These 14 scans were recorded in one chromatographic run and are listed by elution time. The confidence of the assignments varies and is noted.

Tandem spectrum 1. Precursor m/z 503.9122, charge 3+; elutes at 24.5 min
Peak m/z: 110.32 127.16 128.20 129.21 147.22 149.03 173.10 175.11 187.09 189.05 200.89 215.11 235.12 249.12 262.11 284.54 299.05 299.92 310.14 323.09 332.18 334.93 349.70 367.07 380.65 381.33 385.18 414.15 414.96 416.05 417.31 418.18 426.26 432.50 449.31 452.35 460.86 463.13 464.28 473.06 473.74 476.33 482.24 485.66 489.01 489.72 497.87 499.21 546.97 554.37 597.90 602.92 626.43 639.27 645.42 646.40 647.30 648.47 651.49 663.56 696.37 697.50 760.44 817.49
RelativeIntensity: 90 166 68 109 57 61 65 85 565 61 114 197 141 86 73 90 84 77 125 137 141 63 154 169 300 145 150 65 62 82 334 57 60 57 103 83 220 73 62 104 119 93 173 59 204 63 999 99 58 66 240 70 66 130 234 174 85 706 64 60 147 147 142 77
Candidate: DVTSIPHN[Deamidated]GC[Carbamidomethyl]RPR
Est. probability: 98%
Next best: none found
Mods: deamidation on N8 and carbamidomethylation on C10
Explained intensity: 42%
Peak labels: 110.32: Imm-H, 175.11: y1, 187.09: a2, 215.11: b2, 380.65: y6^2, 385.18: b4-H2O, 449.31: y7^2, 497.87: y8^2, 554.37: y9^2, 597.90: y10^2, 645.42: y5, 648.47: y11^2, 760.44: y6

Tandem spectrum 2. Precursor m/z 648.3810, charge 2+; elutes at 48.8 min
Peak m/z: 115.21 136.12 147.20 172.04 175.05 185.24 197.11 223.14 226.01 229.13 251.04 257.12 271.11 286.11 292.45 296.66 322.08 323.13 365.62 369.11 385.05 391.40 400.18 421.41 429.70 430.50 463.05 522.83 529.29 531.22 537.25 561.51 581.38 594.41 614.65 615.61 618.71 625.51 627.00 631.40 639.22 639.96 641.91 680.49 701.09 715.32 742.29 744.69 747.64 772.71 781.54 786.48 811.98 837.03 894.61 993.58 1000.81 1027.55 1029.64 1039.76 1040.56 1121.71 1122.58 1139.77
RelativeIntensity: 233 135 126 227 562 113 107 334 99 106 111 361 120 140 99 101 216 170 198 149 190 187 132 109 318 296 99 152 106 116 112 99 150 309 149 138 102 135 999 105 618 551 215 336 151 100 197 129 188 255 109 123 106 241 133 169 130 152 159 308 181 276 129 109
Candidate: [Carbamyl]-GRGPVATVLVQR
Est. probability: 35%
Next best: none found
Peak labels: 175.05: y1, 229.13: a2, 257.12: b2, 286.11: a3 or y2-NH3, 581.38: b6, 614.65: y5, 639.22: precursor-H2O^2, 715.32: y6, 781.54: b8, 786.48: y7, 894.61: b9, 993.58: b10, 1039.76: y10, 1040.56: y10 isotope, 1121.71: b11, 1122.58: b11 isotope

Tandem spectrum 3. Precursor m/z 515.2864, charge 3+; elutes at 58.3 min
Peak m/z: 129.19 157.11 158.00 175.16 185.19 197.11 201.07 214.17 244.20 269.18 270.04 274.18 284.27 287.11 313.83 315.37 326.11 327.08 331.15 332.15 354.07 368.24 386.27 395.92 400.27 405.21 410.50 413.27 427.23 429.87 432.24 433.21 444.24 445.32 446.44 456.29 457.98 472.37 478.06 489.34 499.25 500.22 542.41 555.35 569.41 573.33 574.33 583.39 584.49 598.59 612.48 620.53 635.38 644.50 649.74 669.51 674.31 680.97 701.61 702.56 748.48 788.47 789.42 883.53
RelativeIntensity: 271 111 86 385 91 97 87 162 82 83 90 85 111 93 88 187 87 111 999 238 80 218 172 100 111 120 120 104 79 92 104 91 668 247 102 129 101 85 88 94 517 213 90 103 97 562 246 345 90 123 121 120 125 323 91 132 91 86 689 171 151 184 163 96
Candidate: [Carbamyl]-DKVIIGSSGAELGVR
Est. probability: 80%
Next best: DK[Carbamyl]VIIGSSGAELGVR (prob. 5%)
The fragments leave the site open.
Peak labels (first sequence): 175.16: y1, 269.18: b2-H2O, 274.18: y2, 287.11: b2, 331.15: y3, 368.24: b3-H2O, 386.27: b3, 427.23: y4-NH3, 444.24: y4, 445.32: y4 isotope, 499.25: b4, 500.22: b4 isotope, 555.35: y5-H2O, 573.33: y5, 574.33: y5 isotope, 612.48: b5, 644.50: y6, 669.51: b6, 701.61: y7, 702.56: y7 isotope, 788.47: y8

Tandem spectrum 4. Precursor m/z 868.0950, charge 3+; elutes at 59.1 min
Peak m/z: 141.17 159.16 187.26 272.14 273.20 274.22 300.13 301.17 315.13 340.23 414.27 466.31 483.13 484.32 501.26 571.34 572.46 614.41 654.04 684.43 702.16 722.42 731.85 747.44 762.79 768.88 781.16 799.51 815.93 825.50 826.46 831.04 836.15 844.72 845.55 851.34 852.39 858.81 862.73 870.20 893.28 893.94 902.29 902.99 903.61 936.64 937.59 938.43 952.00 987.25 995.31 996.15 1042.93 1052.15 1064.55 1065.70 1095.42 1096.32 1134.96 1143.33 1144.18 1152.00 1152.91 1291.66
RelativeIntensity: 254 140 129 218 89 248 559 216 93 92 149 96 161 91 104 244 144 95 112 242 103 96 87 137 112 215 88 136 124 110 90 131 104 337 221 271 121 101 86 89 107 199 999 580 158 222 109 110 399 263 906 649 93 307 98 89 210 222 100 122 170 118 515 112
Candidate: IWNSLSVN[Deamidated]GHSDQVQHDLPAEVR
Est. probability: 98%
Next best: none found
Mods: deamidation on N8
Explained intensity: 40%
Peak labels: 159.16: Imm-W, 272.14: a2, 274.22: y2, 300.13: b2, 414.27: b3, 501.26: b4, 571.34: y5, 614.41: b5, 684.43: y6, 747.44: y13^2, 799.51: y7, 815.93: y14^2, 844.72: y15^2, 902.29: y16^2 or b16^2, 936.64: y8, 937.59: y8 isotope, 995.31: y18^2, 1064.55: y9, 1152.00: y21^2, 1291.66: y11

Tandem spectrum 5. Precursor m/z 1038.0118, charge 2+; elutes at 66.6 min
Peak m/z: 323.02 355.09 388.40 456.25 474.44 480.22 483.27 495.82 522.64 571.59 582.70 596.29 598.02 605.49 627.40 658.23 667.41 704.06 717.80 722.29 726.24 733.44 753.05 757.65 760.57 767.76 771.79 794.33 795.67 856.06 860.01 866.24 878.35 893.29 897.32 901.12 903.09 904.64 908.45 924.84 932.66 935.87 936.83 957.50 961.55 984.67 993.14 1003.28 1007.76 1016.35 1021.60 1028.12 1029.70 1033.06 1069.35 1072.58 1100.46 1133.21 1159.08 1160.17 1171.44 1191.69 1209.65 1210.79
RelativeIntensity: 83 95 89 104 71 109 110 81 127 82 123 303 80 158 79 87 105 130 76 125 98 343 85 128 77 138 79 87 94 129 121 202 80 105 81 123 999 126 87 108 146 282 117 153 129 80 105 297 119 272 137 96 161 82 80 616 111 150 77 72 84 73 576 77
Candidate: [Carbamyl]-NIPQEQIHPAVMIEC[Carbamidomethyl]PR
Est. probability: 85%
Next best: none found
Mods: carbamylation on the N-terminus and carbamidomethylation on C15
Explained intensity: 34%
Peak labels: 596.29: y10-H2O^2, 605.49: y10^2, 903.09: y15^2, 904.64: y7, 957.50: y8-H2O, 1072.58: y9, 1100.46: b9, 1171.44: b10, 1191.69: y10-H2O, 1209.65: y10, 1210.79: y10 isotope

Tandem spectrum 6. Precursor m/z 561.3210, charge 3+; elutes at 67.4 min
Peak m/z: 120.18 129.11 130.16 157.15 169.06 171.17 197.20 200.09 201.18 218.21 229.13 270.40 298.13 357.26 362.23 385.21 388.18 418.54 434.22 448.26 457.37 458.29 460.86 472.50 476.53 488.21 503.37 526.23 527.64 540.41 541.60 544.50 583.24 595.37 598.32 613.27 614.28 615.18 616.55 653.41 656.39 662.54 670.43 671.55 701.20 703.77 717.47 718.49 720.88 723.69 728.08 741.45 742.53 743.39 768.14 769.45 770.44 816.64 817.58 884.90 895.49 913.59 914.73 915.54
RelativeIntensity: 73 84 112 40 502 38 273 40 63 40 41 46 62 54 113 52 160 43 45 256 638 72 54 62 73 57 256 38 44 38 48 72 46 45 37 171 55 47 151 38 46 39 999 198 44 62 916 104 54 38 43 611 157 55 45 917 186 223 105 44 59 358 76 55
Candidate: RVEIDGVPVTIN[Deamidated]GIAK
Est. probability: 99%
Next best: none found
Mods: deamidation on N12
Explained intensity: 70%
Peak labels: 130.16: y1-NH3, 201.18: y2-NH3, 218.21: y2, 357.26: a3, 388.18: y4, 448.26: y9-H2O^2, 457.37: y9^2, 503.37: y5, 595.37: b5-H2O, 613.27: b5, 614.28: b5 isotope, 616.55: y6, 653.41: b6-NH3, 670.43: b6, 671.55: b6 isotope, 717.47: y7, 718.49: y7 isotope, 741.45: a7, 769.45: b7, 770.44: b7 isotope, 816.64: y8, 817.58: y8 isotope, 913.59: y9, 914.73: y9 isotope

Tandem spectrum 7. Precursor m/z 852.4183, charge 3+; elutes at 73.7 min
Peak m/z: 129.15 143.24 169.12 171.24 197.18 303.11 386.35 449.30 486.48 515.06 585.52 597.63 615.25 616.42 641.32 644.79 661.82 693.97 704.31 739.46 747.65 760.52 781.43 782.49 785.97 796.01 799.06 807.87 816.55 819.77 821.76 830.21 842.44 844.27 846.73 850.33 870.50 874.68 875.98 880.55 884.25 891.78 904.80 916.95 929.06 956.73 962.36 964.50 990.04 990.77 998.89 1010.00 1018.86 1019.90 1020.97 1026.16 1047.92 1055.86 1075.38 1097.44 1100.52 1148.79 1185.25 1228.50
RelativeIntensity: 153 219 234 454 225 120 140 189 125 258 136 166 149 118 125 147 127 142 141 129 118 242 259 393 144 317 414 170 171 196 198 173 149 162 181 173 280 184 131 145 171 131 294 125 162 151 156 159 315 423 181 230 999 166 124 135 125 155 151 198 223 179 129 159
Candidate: no confident match

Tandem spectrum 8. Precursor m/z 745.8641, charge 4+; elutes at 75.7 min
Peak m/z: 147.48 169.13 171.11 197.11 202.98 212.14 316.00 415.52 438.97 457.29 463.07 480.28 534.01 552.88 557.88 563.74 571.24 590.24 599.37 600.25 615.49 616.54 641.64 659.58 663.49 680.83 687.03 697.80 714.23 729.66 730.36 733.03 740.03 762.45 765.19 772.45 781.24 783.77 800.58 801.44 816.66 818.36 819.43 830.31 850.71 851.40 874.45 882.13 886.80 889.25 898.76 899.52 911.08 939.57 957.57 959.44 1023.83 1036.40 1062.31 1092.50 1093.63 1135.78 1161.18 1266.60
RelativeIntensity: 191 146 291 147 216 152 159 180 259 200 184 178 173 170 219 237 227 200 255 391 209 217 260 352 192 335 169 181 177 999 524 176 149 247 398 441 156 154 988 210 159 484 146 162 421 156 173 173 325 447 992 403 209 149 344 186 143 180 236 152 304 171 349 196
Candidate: DSIIVMHDC[Carbamidomethyl]LPVAAPMADRDPMQAGIR at M+1
Est. probability: 99%
Next best: none found
Mods: carbamidomethylation on C9
Explained intensity: 37%
Peak labels: 202.98: b2, 316.00: b3, 615.49: y11^2, 641.64: b11^2, 659.58: b6, 680.83: y12^2, 729.66: y13^2, 765.19: y14^2, 772.45: y7, 800.58: y15^2, 818.36: y22^3, 851.40: y23^3, 898.76: y17^2, 1092.50: y20^2, 1161.18: y21^2

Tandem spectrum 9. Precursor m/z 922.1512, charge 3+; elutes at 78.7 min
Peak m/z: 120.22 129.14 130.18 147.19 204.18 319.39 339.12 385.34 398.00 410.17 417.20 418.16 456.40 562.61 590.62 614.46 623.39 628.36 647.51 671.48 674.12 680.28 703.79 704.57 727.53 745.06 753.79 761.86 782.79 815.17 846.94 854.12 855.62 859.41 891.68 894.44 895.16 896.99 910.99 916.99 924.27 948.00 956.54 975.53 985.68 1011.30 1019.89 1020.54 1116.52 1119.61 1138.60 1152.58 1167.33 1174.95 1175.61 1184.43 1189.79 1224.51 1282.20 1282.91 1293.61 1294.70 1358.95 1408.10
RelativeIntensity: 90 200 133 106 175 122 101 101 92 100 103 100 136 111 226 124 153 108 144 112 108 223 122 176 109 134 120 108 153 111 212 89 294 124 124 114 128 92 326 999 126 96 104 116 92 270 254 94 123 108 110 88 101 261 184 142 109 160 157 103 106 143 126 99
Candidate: QLRPAWTFSTGLLN[Deamidated]GHEGAPLVVDGK
Est. probability: 70%
Next best: none found
Peak labels: 120.22: Imm-F, 129.14: y1-H2O, 147.19: y1, 204.18: y2, 319.39: y3, 623.39: b11^2, 647.51: y13^2, 680.28: b12^2 or b19^3, 727.53: y7, 855.62: y9, 956.54: y19^2, 1019.89: b19^2, 1184.43: y23^2, 1293.61: y13, 1358.95: b12

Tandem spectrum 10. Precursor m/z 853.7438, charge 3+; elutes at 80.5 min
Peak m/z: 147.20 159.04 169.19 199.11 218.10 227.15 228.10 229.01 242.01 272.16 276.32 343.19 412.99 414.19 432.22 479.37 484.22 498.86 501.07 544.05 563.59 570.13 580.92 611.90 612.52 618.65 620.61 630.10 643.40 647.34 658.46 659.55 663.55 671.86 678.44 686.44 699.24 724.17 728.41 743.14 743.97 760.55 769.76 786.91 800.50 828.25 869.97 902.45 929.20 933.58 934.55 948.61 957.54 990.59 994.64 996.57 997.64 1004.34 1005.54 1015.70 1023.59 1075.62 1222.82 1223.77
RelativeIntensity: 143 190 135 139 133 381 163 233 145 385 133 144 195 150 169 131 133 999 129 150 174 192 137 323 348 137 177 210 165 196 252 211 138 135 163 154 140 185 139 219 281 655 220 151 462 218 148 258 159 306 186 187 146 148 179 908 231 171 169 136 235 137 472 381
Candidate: LNDAGVWHYWQIAAM[Oxidation]QPEDVAK at M+1
Est. probability: 95%
Next best: none found
Mods: oxidation on M15
Explained intensity: 15%
Peak labels: 147.20: y1, 159.04: Imm-W, 218.10: y2, 343.19: b3, 432.22: y4, 658.46: y6, 933.58: y8, 934.55: y8 isotope, 990.59: b17-H2O^2, 1075.62: y10, 1222.82: y21^2

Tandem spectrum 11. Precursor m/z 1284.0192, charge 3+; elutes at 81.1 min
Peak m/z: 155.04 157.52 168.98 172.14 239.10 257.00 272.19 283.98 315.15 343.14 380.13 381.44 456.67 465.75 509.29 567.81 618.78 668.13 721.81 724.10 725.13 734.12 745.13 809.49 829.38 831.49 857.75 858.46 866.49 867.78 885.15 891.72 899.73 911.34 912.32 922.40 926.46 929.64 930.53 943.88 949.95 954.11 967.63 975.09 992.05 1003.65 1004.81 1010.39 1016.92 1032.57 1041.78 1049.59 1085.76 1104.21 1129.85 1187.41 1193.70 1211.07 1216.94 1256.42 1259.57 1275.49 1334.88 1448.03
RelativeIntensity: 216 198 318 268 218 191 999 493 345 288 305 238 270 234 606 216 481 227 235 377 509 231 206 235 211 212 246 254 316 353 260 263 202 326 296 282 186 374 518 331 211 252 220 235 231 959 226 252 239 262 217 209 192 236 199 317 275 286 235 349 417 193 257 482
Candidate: VRPQNTLPTANAALPADIPGAPADPLASTVPQM[Oxidation]TAIPR at M+1
Est. probability: 90%
Next best: none found
Mods: oxidation on M33
Explained intensity: 20%
Peak labels: 272.19: y2, 668.13: b13^2, 809.49: b7, 929.64: y8, 1003.65: y20^2, 1129.85: y10, 1216.94: y11 or b25-NH3^2, 1334.88: b13, 1448.03: b14

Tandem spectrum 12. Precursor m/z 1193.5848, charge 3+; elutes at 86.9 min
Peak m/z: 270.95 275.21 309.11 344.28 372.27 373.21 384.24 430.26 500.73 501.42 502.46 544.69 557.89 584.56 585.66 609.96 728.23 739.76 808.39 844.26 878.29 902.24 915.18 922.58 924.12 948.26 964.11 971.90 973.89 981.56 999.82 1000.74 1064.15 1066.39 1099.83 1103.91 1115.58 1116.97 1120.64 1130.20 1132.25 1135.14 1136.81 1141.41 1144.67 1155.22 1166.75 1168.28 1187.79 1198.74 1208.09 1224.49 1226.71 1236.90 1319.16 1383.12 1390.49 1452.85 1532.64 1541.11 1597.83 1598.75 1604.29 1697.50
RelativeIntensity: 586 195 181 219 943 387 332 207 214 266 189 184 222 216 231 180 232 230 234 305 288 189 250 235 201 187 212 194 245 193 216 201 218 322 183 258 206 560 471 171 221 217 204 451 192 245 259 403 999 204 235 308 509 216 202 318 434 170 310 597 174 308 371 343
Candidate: NGVLISNDKGEAVAYAMWNLEDRGPMMIEPGAK at M+2
Est. probability: 55%
Next best: NGVLISNDKGEAVAYAMWN[Deamidated]LEDRGPMMIEPGAK at M+1 (prob. 35%)
A deamidated peptide is hard to tell from a heavier isotope of the unmodified one.
Peak labels (first sequence): 270.95: b3, 275.21: y3, 372.27: y4, 384.24: b4, 501.42: y5, 584.56: b6, 922.58: y16^2, 981.56: b10-NH3, 1120.64: b31^3, 1155.22: y32^3, 1198.74: b12, 1383.12: y25^2, 1541.11: y28^2

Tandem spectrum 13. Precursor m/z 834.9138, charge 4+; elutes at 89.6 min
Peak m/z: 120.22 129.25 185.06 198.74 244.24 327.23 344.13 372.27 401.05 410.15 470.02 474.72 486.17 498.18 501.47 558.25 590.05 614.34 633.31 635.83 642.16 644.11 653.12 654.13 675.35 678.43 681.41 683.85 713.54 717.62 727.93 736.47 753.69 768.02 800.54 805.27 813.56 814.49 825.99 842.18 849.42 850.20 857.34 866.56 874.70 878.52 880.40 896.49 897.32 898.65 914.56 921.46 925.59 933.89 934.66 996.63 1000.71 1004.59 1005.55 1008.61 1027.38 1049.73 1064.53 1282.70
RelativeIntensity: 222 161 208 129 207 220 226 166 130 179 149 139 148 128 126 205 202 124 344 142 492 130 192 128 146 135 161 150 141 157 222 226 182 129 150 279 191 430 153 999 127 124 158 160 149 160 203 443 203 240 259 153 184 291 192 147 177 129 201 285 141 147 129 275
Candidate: M[Oxidation]YIHTSFPNN[Deamidated]TFALGLDDPGTILWQDKPK
Est. probability: 40%
Next best: M[Oxidation]YIHTSFPN[Deamidated]NTFALGLDDPGTILWQDKPK (prob. 30%); M[Oxidation]YIHTSFPNNTFALGLDDPGTILWQDKPK at M+1 (prob. 10%)
Peak labels (first sequence): 120.22: Imm-F, 129.25: y1-H2O, 244.24: y2, 372.27: y3, 642.16: y11^2, 813.56: y14^2, 814.49: y22^3, 842.18: y15^2, 878.52: b7-H2O, 896.49: b7, 897.32: b7 isotope, 898.65: y16^2, 914.56: y7, 1282.70: y11

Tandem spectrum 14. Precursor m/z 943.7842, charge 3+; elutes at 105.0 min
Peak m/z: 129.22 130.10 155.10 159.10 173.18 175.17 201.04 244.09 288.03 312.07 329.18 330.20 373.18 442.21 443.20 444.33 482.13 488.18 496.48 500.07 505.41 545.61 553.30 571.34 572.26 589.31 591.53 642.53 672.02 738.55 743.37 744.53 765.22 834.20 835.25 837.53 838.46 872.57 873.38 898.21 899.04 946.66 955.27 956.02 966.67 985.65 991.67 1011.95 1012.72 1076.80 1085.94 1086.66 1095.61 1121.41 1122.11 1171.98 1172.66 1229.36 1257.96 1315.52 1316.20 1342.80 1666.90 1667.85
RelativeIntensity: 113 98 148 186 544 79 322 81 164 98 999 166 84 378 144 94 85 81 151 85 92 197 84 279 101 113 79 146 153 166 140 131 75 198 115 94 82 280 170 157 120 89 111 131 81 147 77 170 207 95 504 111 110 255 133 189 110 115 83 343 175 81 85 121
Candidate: AEN[Deamidated]GDTAFLDKPESEEEEVFFALLK
Est. probability: 90%
Next best: none found
Mods: deamidation on N3
Explained intensity: 42%
Peak labels: 173.18: a2, 201.04: b2, 288.03: a3, 373.18: y3 or b4, 488.18: b5, 571.34: b6-H2O, 572.26: b6-H2O isotope, 589.31: b6, 591.53: y5, 738.55: y6, 834.20: y14^2, 837.53: y7, 898.21: y15^2, 946.66: y16-H2O^2, 966.67: y8, 1011.95: y17^2, 1085.94: y18^2, 1095.61: y9, 1121.41: y19^2, 1171.98: y20^2, 1229.36: y21^2 or b22^2, 1257.96: y22^2, 1315.52: y23^2, 1666.90: y14

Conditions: Species of origin: Methylorubrum extorquens PA1. Recorded for this sample: strain: PA1; material: bacterial cells. Digestion of the proteins employed trypsin. Instrument and fragmentation method: Orbitrap Fusion, HCD. Low-resolution MS/MS; allow 0.5 m/z on fragment masses.